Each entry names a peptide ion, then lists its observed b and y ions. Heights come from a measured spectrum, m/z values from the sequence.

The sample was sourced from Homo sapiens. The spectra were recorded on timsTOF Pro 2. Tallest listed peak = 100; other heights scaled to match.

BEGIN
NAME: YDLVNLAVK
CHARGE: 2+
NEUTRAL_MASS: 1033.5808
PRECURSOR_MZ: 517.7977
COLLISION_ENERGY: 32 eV
279.098|52 = b2
392.182|45 = b3
544.345|100 = y5
643.414|51 = y6
718.377|57 = b6
756.498|70 = y7
871.525|49 = y8
END

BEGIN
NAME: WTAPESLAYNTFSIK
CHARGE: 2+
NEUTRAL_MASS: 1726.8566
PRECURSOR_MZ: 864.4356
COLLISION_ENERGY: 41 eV
288.134|57 = b2
494.297|100 = y4
595.345|63 = y5
672.299|55 = b6
709.388|48 = y6
856.420|81 = b8
872.451|39 = y7
943.488|66 = y8
1143.604|71 = y10
1369.700|34 = y12
END

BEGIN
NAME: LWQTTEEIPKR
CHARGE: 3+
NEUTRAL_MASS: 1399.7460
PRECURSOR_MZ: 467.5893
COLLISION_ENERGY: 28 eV
300.171|48 = b2
400.267|100 = y3
436.745|47 = y7(2+)
487.269|33 = y8(2+)
513.351|47 = y4
529.277|30 = b4
630.325|21 = b5
642.393|55 = y5
644.338|69 = y10(2+)
771.436|24 = y6
872.484|60 = y7
973.531|33 = y8
END

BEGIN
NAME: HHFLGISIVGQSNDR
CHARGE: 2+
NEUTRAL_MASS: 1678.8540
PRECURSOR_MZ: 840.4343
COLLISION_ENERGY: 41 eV
404.189|78 = y3
422.194|100 = b3
535.278|59 = b4
592.299|49 = b5
676.301|87 = y6
705.383|46 = b6
775.369|44 = y7
792.415|42 = b7
975.485|54 = y9
1145.591|66 = y11
END

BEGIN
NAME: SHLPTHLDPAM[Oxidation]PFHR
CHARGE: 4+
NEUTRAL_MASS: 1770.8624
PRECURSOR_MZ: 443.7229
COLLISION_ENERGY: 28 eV
225.098|12 = b2
278.653|30 = y4(2+)
312.178|19 = y2
338.182|24 = b3
435.235|5 = b4
451.230|40 = b8(2+)
459.246|19 = y3
499.756|27 = b9(2+)
535.275|47 = b10(2+)
536.283|20 = b5
556.299|100 = y4
608.793|20 = b11(2+)
673.342|15 = b6
703.334|10 = y5
717.851|21 = y12(2+)
774.372|15 = y6
786.426|18 = b7
871.424|15 = y7
901.453|8 = b8
1069.542|11 = b10
END

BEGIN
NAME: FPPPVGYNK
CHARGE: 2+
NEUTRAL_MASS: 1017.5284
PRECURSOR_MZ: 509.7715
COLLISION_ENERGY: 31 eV
245.128|56 = b2
261.156|63 = y2
481.241|37 = y4
538.302|100 = b5
595.324|45 = b6
677.362|24 = y6
758.387|65 = b7
774.414|46 = y7
871.467|38 = y8
END

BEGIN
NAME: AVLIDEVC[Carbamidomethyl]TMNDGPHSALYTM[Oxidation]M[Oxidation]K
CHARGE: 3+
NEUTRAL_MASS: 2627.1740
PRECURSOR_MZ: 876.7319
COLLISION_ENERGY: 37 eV
284.197|96 = b3
397.281|83 = b4
512.308|34 = b5
634.294|86 = y11(2+)
641.350|97 = b6
691.808|99 = y12(2+)
705.295|42 = y5
740.419|44 = b7
814.349|62 = y14(2+)
864.873|58 = y15(2+)
944.888|100 = y16(2+)
994.423|38 = y17(2+)
1058.944|45 = y18(2+)
1116.457|58 = y19(2+)
1132.538|38 = b10
1173.000|29 = y20(2+)
END

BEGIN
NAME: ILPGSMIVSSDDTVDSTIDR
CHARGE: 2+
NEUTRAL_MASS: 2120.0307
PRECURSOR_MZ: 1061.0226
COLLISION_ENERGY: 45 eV
591.310|100 = y5
599.322|72 = b6
706.337|52 = y6
712.406|62 = b7
811.475|40 = b8
898.507|49 = b9
906.453|62 = y8
1021.480|27 = y9
1136.507|59 = y10
1310.571|30 = y12
1409.639|39 = y13
1653.764|46 = y15
END

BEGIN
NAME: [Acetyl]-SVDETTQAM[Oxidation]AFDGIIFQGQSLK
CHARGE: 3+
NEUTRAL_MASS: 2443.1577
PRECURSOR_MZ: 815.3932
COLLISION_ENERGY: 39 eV
347.229|89 = y3
475.287|67 = y4
532.309|93 = y5
545.816|98 = y10(2+)
603.330|83 = y11(2+)
660.367|100 = y6
675.283|43 = b6
807.436|57 = y7
874.379|65 = b8
920.520|98 = y8
1021.414|57 = b9
1033.604|44 = y9
1090.625|70 = y10
1092.451|89 = b10
1411.568|45 = b13
1637.736|56 = b15
END

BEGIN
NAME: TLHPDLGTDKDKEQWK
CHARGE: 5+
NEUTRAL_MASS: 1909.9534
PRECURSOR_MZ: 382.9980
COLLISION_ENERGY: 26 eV
333.192|56 = y2
352.198|92 = b3
359.698|57 = y5(2+)
449.251|66 = b4
461.251|73 = y3
481.259|84 = y7(2+)
538.772|46 = y8(2+)
564.278|49 = b5
589.296|100 = y9(2+)
590.293|58 = y4
617.807|81 = y10(2+)
674.349|87 = y11(2+)
677.362|61 = b6
718.388|80 = y5
833.415|44 = y6
1076.537|37 = y8
1234.606|41 = y10
END

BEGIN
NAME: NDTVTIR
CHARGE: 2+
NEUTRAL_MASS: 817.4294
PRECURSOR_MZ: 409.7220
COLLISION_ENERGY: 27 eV
331.125|44 = b3
389.251|82 = y3
488.319|42 = y4
589.367|100 = y5
704.394|50 = y6
END